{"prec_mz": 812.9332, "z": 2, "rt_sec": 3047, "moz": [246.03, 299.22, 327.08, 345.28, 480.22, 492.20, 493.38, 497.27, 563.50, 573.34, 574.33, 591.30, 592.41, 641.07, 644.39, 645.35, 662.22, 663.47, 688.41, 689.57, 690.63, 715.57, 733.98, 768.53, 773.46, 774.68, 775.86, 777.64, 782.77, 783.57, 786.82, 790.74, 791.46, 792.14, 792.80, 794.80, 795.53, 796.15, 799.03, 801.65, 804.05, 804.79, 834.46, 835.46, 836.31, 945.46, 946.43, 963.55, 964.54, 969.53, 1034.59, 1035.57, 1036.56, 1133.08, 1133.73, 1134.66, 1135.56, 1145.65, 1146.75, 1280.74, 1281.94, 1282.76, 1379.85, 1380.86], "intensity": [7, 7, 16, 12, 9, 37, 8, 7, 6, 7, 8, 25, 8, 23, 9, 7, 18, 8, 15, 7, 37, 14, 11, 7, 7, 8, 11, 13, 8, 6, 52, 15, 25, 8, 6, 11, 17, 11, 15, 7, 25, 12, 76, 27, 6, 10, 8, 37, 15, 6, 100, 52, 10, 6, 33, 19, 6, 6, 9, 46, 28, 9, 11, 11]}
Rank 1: [Carbamidomethyl]-TSVFVAEPKESFVK
Estimated probability: 0.85
Modified residues: carbamidomethylation on the N-terminus | Mass error: +0.6 ppm | Share of listed intensity explained: 67% | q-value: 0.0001 | Taxon: Mus musculus | Measured neutral mass: 1623.852 Da | Residues whose order the peaks leave open: P8-E10, S11-K14
Marked peaks:
mz,ion
480.22,y4
834.46,y7
963.55,y8
1034.59,y9
1133.73,y10
1280.74,y11
641.07,y11^2+
1379.85,y12
733.98,y13^2+
345.28,b3
492.20,b4
591.30,b5
791.46,b7
1145.65,b10
945.46,y8-H2O
327.08,b3-H2O
573.34,b5-H2O
574.33,b5-NH3
644.39,b6-H2O
773.46,b7-H2O
563.50,a5
690.63,y12^2+ or b12^2+
804.05,parent-H2O^2+
493.38,b4 isotope
835.46,y7 isotope
964.54,y8 isotope
1035.57,y9 isotope
1134.66,y10 isotope
1281.94,y11 isotope
1380.86,y12 isotope

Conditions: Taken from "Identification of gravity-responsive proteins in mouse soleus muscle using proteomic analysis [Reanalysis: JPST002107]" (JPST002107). The sample originates from Mus musculus. Experimental condition: strain: C57BL/6J; material: soleus muscle; treatment: hindlimb unloading. Peptides were produced with trypsin as the protease. The mass spectrometer was LTQ Orbitrap Elite. Fragment tolerance: 0.5 m/z.